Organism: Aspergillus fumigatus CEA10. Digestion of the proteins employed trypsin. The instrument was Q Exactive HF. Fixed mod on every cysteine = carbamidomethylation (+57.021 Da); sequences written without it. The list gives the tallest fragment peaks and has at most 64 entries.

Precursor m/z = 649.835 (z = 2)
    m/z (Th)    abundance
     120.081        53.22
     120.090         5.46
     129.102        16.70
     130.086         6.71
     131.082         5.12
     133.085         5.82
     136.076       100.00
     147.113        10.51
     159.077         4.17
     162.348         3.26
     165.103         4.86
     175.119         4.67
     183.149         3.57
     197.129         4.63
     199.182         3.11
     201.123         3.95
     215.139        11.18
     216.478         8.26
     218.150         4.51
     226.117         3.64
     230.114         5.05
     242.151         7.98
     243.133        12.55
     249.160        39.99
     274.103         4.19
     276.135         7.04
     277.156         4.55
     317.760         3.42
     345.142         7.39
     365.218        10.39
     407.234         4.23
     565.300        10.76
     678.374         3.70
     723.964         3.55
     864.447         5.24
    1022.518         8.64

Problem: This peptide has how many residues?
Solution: A total of 12 residues.

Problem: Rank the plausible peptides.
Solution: YLSADAIAEFAK
Assignment confidence: 99%
Alternative assignments: nothing close

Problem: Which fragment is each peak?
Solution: Imm-F at 120.081; y(1)-H2O at 129.102; y(1)-NH3 at 130.086; int SA-CO at 131.082; Imm-Y at 136.076; y(1) at 147.113; int SA at 159.077; y(2)-NH3 at 201.123; y(2) at 218.150; a(2) at 249.160; int SAD at 274.103; b(2) at 277.156; int SADA at 345.142; y(3) at 365.218; y(5) at 565.300; y(8) at 864.447; y(10) at 1022.518

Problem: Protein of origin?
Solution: Cytochrome b-c1 complex subunit 2, mitochondrial (KXV57_008996, A0A9P8NFE6), residues 197 to 208.

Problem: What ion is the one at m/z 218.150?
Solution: At m/z 218.150 the ion is y(2), which denotes the last 2 residues (AK), charge 1+.

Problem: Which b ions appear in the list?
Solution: b2.